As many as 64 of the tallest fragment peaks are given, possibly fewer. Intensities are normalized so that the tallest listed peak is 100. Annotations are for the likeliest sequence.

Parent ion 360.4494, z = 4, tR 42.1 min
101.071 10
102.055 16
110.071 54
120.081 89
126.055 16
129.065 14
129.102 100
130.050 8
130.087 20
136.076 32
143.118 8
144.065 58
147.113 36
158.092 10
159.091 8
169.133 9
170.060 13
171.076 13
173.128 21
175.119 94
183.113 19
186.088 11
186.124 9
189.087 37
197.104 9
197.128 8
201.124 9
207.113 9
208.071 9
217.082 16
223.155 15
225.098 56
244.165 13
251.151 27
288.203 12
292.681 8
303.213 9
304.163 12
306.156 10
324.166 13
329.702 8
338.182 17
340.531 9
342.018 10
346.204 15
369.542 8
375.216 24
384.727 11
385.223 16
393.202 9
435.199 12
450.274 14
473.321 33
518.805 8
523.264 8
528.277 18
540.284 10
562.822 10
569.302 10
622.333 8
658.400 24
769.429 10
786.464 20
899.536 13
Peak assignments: 175.119 = y1 | 110.071 = immonium H | 189.087 = a2 | 473.321 = y4 | 658.400 = y6 | 375.216 = y10+++ | 786.464 = y7 | 338.182 = SHI internal | 385.223 = y7-NH3++ | 217.082 = b2 | 346.204 = y9+++ | 450.274 = y8++ | 899.536 = y8 | 324.166 = VSH internal | 101.071 = immonium Q | 158.092 = y1-NH3 | 306.156 = VSH-H2O internal | 769.429 = y7-NH3 | 303.213 = y2 | 518.805 = y9++ | 292.681 = y5-NH3++ | 329.702 = y6++
Best candidate: DTVSHIQGQIGKR (99%)
PTMs: none
Chemical formula: C60H103N21O20
Monoisotopic mass: 1437.7688 Da
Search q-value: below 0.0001
Source protein: Glycogen [starch] synthase (DPMN_010027, A0A9D4N0R5)
Precursor neutral mass: 1437.768 Da
Residues the ladder does not order: D1-T2, G8-Q9, I10-G11

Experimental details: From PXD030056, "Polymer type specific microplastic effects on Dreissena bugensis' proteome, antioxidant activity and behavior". Species: Dreissena rostriformis bugensis. Conditions of this sample: material: digestive gland. The peptides result from digestion with trypsin. Note that the instrument was Q Exactive HF-X.